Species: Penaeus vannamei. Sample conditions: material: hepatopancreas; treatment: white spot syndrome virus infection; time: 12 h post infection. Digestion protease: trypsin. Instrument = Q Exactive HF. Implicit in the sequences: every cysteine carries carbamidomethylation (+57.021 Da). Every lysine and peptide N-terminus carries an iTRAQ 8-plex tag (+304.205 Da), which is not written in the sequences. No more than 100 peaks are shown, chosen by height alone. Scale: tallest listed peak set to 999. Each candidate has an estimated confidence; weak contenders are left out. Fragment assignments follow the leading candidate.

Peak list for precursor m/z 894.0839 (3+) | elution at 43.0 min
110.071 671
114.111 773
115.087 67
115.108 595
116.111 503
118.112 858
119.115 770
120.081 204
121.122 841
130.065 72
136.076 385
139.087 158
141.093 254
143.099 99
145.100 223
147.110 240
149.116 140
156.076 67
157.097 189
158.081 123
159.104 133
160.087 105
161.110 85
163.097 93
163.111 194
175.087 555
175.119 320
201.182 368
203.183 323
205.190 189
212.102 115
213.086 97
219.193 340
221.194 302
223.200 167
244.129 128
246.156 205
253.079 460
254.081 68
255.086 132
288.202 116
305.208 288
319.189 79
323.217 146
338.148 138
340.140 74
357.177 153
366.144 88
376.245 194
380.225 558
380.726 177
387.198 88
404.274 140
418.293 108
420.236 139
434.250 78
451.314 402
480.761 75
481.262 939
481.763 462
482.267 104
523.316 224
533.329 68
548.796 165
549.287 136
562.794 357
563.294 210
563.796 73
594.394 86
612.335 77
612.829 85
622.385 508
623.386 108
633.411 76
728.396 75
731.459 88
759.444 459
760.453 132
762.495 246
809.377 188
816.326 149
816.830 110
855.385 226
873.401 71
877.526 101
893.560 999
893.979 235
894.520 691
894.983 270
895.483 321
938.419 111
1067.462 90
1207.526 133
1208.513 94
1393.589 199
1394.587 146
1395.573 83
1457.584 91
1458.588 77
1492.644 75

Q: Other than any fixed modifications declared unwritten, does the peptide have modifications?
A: Reportable modification: yes; oxidation on W5 and oxidation on M11.

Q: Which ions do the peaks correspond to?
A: 175.119 y1; 246.156 y2; 809.377 y7; 938.419 y8; 1067.462 y9; 1457.584 y13; 376.245 b1; 523.316 b2; 622.385 b3; 759.444 b4; 380.225 b4 2+; 481.262 b5 2+; 562.794 b6 2+; 612.335 b7 2+; 1207.526 y11-CH4SO; 1393.589 y13-CH4SO; 1492.644 y14-CH4SO; 594.394 a3; 110.071 imm(H); 136.076 imm(Y); 114.111 tag reporter; 115.108 tag reporter; 116.111 tag reporter; 118.112 tag reporter; 119.115 tag reporter; 121.122 tag reporter; 380.726 b4 2+ isotope; 481.763 b5 2+ isotope; 482.267 b5 2+ 2nd isotope; 563.294 b6 2+ isotope; 563.796 b6 2+ 2nd isotope; 623.386 b3 isotope; 760.453 b4 isotope; 1394.587 y13-CH4SO isotope; 1458.588 y13 isotope

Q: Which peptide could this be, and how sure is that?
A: AFVHW[Oxidation]YVGEGM[Oxidation]EEGEFTEAR - fairly high, 90%